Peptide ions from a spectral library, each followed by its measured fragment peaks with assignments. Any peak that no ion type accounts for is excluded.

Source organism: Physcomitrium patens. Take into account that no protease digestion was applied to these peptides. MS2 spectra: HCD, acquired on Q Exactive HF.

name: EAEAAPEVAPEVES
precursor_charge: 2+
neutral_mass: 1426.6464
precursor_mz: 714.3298
moz: [1094.500, 956.457, 868.406, 797.369, 631.291, 623.305, 560.258, 542.246, 472.204, 455.214, 454.193, 401.167, 397.208, 383.157, 343.161, 326.171, 312.119, 298.140, 272.124, 235.092, 229.118, 227.103, 217.082, 201.123, 201.087]
i: [19, 44, 68, 59, 39, 31, 100, 22, 51, 68, 19, 22, 77, 49, 30, 84, 19, 35, 49, 22, 35, 73, 85, 18, 33]
ann: ["b11", "y9", "b9", "b8", "y6", "int PEVAPE", "y5", "y5-18", "b5", "int PEVE", "b5-18", "b4", "int APEV", "b4-18", "int AEAA", "int PEV", "b3-18", "int APE", "int AEA", "y2", "int EV", "int PE", "y2-18", "int EV-28", "b2"]
Probability correct: 99%